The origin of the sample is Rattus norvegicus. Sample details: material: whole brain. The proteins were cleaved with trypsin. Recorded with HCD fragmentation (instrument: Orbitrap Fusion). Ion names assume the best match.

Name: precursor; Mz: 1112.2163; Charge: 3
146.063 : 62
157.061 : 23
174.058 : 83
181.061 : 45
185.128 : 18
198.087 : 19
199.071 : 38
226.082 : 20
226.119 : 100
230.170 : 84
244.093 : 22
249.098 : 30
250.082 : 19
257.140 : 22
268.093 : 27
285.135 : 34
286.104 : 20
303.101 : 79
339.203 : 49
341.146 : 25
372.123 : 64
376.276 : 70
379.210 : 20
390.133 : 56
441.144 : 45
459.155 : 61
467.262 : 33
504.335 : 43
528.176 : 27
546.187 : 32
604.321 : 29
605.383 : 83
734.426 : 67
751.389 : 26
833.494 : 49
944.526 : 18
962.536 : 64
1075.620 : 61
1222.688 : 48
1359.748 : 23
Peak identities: 146.06 a1 | 174.06 b1 | 185.13 int. AL | 226.12 int. PQ | 230.17 intact tag | 257.14 int. HF-CO | 285.14 int. HF | 303.10 b2 | 339.20 int. PQL | 341.15 int. DPQ | 372.12 b3-H2O | 376.28 y1 | 379.21 int. LQH | 390.13 b3 | 459.16 b4-H2O | 467.26 int. PQLQ | 504.34 y2 | 546.19 b5-H2O | 604.32 int. PQLQH | 605.38 y3 | 734.43 y4 | 751.39 int. PQLQHF | 833.49 y5 | 944.53 y6-H2O | 962.54 y6 | 1075.62 y7 | 1222.69 y8 | 1359.75 y9
Possible sequences:
- [+42.0106]-MESSSSSSGSALAAVDPQLQHFIEVETQK[+229.1629], 0.90
PTMs: acetylation on the N-terminus and a TMT 6/10/11-plex tag on K29
Elemental formula: C139[13C]4H229N36[15N]O52S
Error: +1.0 ppm
Share of listed intensity explained: 81%
Bond coverage: 12 of 28
Protein's organism: Rattus norvegicus